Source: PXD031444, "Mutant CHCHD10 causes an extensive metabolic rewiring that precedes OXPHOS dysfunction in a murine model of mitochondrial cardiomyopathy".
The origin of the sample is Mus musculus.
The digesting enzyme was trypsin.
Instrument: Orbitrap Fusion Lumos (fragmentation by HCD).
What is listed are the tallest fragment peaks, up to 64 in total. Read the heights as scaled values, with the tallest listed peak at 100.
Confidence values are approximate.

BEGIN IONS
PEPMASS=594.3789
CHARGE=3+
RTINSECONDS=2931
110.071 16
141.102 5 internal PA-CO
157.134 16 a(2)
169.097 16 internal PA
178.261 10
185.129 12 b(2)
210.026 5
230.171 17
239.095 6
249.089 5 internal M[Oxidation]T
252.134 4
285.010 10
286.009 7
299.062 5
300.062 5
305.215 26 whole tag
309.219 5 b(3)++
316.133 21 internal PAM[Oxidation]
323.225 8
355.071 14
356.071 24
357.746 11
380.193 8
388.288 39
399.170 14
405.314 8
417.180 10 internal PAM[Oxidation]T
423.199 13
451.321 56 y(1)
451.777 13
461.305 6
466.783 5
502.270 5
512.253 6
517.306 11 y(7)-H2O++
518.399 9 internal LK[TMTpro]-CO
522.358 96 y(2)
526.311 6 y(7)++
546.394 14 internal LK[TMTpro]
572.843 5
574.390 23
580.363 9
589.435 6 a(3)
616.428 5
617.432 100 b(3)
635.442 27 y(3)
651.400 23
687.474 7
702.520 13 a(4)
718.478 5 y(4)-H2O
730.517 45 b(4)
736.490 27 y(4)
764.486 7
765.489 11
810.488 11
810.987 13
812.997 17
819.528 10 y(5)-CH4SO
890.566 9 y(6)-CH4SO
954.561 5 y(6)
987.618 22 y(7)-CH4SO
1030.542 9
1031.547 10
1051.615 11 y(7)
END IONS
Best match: ALK[TMTpro]IPAM[Oxidation]TIAK[TMTpro]
Match confidence: 0.95
Also possible: none close
Elemental formula: C69[13C]14H147N15[15N]4O20S; Calculated monoisotopic mass: 1780.1142 Da; Matched intensity: 59%; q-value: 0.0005; Source protein: 60 kDa heat shock protein, mitochondrial (Hspd1, P63038); Order not shown by the fragments: A1-L2, A6-M7